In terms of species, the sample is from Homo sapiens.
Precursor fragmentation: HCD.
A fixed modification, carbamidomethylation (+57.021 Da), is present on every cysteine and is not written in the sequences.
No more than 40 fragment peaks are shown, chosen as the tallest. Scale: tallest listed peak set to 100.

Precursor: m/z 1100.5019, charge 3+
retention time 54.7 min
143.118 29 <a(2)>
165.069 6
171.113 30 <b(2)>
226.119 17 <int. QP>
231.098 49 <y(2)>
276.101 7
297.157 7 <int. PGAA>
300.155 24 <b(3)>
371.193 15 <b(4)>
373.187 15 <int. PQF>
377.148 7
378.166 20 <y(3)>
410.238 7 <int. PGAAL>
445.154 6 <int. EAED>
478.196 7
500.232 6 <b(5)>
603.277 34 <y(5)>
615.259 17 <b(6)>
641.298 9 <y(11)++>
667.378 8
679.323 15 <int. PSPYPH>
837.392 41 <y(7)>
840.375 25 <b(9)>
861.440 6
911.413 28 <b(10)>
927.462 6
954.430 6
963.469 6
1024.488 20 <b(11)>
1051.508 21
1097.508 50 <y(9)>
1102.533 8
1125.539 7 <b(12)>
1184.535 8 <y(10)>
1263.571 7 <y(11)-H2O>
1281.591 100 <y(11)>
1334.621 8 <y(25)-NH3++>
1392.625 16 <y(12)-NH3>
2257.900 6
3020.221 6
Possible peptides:
#1 GLEAEDPGAALTGVM(+15.99)ETTMQPSPYPHPQFPD | likely
#2 GLEAEDPGAALTGVMETTM(+15.99)QPSPYPHPQFPD | unlikely
The peaks do not settle the modification site.
Source protein: Interferon-inducible GTPase 5 (IRGC, Q6NXR0)
Position in protein: 76-106
Protein's organism: Homo sapiens
Observed mass: 3298.484 Da